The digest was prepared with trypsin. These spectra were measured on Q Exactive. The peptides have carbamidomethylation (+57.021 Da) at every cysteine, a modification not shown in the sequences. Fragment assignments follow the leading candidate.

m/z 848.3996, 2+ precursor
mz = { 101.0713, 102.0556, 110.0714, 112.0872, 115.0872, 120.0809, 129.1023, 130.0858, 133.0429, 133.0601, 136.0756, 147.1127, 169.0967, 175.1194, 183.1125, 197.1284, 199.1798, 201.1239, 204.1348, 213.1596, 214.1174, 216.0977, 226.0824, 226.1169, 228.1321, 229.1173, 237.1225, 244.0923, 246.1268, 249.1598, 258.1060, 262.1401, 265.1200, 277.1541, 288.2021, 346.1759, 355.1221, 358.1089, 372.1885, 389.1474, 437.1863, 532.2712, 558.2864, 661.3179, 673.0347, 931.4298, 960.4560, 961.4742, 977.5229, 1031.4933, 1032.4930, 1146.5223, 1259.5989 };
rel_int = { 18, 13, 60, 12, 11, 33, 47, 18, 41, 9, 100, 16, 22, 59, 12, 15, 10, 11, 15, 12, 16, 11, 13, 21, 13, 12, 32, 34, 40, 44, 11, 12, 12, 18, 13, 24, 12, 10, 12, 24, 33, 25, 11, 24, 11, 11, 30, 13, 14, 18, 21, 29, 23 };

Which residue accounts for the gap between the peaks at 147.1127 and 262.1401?
Between the peaks lies a gap of 115.0274, matching aspartate (D), for which the residue mass is 115.0269.

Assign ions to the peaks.
147.1127: y1, 262.1401: y2, 532.2712: y5, 661.3179: y6, 960.4560: y9, 1031.4933: y10, 1146.5223: y11, 1259.5989: y12, 277.1541: b2, 437.1863: b3, 129.1023: y1-H2O, 130.0858: y1-NH3, 372.1885: y3-H2O, 249.1598: a2, 244.0923: internal-DAG, 258.1060: internal-AGE, 389.1474: internal-CLD, 101.0713: immonium Q, 102.0556: immonium E, 133.0429: immonium C(cam), 136.0756: immonium Y, 1032.4930: y10 M+1

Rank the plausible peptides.
#1 IYCLDAGELEAAQDK: secure

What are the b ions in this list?
b2 and b3.